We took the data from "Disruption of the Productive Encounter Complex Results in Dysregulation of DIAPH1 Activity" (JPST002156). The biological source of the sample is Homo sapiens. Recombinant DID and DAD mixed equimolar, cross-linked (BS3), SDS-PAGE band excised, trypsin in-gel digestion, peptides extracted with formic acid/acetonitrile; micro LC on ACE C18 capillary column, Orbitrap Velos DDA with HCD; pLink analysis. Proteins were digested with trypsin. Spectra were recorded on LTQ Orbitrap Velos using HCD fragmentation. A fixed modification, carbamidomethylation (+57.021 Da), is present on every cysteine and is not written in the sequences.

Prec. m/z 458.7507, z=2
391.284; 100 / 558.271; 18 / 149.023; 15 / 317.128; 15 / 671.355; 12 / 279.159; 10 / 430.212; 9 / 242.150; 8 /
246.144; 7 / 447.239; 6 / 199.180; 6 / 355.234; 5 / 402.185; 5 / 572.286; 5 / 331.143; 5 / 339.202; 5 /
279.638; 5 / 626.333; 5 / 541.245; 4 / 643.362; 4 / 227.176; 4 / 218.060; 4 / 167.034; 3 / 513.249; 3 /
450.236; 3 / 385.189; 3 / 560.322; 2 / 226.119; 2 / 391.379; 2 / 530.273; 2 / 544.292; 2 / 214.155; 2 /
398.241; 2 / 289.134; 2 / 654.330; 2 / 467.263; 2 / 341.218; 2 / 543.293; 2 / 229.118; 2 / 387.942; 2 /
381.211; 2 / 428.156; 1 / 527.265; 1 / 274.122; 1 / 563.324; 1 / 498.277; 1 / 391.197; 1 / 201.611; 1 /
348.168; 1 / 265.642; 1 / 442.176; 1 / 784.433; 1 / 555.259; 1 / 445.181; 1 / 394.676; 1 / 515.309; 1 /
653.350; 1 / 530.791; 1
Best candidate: VGCLQLIN
Certainty: 0.98
Calculated monoisotopic mass: 915.4848 Da
Precursor error: +2.2 ppm
Matched intensity: 30%
Order not fixed by the main ion series: V1-C3
Peak identities: b5 = 558.271, b3 = 317.128, b6 = 671.355, b4 = 430.212, y2 = 246.144, internal LQL = 355.234, internal GCL = 331.143, b5-NH3 = 541.245, a6 = 643.362, prec-NH3++ = 450.236, a5 = 530.273, a3 = 289.134, b6-NH3 = 654.330, y3-H2O = 341.218, y2-NH3 = 229.118, b7 = 784.433, b6-H2O = 653.350